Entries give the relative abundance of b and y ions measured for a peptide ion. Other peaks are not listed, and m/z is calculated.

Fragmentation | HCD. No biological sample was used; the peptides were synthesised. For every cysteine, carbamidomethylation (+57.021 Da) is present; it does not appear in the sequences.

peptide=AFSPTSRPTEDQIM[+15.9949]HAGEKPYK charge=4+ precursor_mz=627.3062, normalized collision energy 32
147.113 211 y1
219.113 596 b2
268.166 19 y4(2+)
306.145 154 b3
310.176 58 y2
407.229 211 y3
465.246 135 y8(2+)
521.249 38 y13(3+)
538.763 96 y9(2+)
595.305 77 y10(2+)
659.335 115 y11(2+)
668.327 96 y17(3+)
702.009 211 y18(3+)
716.848 58 y12(2+)
721.388 192 y6
734.360 672 y19(3+)
763.371 999 y20(3+)
787.371 38 b21(3+)
792.425 173 y7
812.393 77 y21(3+)
929.484 135 y8
1076.519 19 y9

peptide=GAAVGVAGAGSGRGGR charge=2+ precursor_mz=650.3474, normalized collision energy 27
129.066 130 b2
175.119 300 y1
200.103 949 b3
289.162 370 y3
299.171 420 b4
356.193 669 b5
423.220 200 y10(2+)
455.261 559 b6
472.755 210 y11(2+)
501.265 579 y12(2+)
526.298 270 b7
550.800 719 y13(2+)
586.318 639 y14(2+)
646.338 350 y7
654.357 180 b9
774.397 689 y9
845.434 999 y10
944.502 170 y11
1001.523 649 y12
1011.533 220 b13
1125.576 170 b15

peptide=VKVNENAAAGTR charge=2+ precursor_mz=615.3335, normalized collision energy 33
175.119 40 y1
228.171 300 b2
327.239 160 b3
333.188 50 y3
404.225 70 y4
441.282 10 b4
475.262 110 y5
546.299 110 y6
565.799 480 y11(2+)
570.325 20 b5
660.342 230 y7
789.385 180 y8
826.442 10 b8
897.479 10 b9
903.428 729 y9
1002.496 999 y10
1130.591 20 y11

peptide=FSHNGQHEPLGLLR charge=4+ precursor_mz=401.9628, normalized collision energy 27
175.119 160 y1
201.147 50 y3(2+)
229.658 20 y4(2+)
235.108 20 b2
288.203 539 y2
313.135 70 b8(3+)
334.726 60 y6(2+)
345.486 160 b9(3+)
372.167 40 b3
401.287 190 y3
404.678 130 b7(2+)
458.309 999 y4
469.199 509 b8(2+)
486.210 30 b4
486.592 40 y13(3+)
517.726 559 b9(2+)
571.393 60 y5
574.268 50 b10(2+)
602.778 150 b11(2+)
668.445 120 y6
671.290 30 b6
808.349 20 b7
937.391 80 b8

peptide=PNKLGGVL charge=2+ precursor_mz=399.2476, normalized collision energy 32
132.102 999 y1
212.103 320 b2
231.170 110 y2
284.166 30 b6(2+)
288.192 10 y3
333.700 80 b7(2+)
340.198 270 b3
345.213 10 y4
453.282 160 b4
458.297 50 y5
510.303 60 b5
567.325 300 b6
586.392 250 y6
666.393 290 b7
700.435 490 y7

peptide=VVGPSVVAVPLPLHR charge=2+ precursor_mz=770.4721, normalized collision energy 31
175.119 60 y1
199.144 40 b2
256.166 30 b3
312.178 20 y2
440.250 90 b5
522.315 120 y4
539.319 110 b6
635.399 20 y5
638.387 30 b7
642.893 50 y12(2+)
671.404 60 y13(2+)
709.424 70 b8
720.938 10 y14(2+)
732.452 999 y6
808.493 30 b9
831.520 230 y7
902.557 480 y8
1001.625 440 y9
1100.694 60 y10
1187.726 40 y11
1284.779 30 y12
1341.800 90 y13

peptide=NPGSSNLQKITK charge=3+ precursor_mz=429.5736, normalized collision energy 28
147.113 298 y1
212.103 149 b2
245.173 64 y4(2+)
248.160 276 y2
361.245 213 y3
365.745 106 y6(2+)
422.766 361 y7(2+)
443.188 128 b5
466.282 765 y8(2+)
489.340 276 y4
509.798 319 y9(2+)
538.309 999 y10(2+)
557.231 43 b6
586.835 446 y11(2+)
617.398 276 y5
730.482 85 y6
844.525 64 y7

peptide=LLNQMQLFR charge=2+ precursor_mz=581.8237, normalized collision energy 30
175.119 110 y1
227.175 270 b2
322.187 140 y2
341.218 70 b3
411.718 20 y6(2+)
435.271 160 y3
468.740 80 y7(2+)
525.282 30 y8(2+)
563.330 280 y4
694.370 470 y5
822.429 320 y6
936.472 999 y7
1049.556 100 y8

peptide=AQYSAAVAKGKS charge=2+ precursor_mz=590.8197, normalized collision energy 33
200.103 999 b2
234.145 20 y2
291.166 80 y3
363.166 120 b3
409.740 20 y9(2+)
419.261 150 y4
450.198 30 b4
490.298 210 y5
491.272 90 y10(2+)
521.235 20 b5
538.298 10 b11(2+)
589.367 130 y6
592.273 30 b6
660.404 190 y7
731.441 160 y8
818.473 310 y9
981.536 460 y10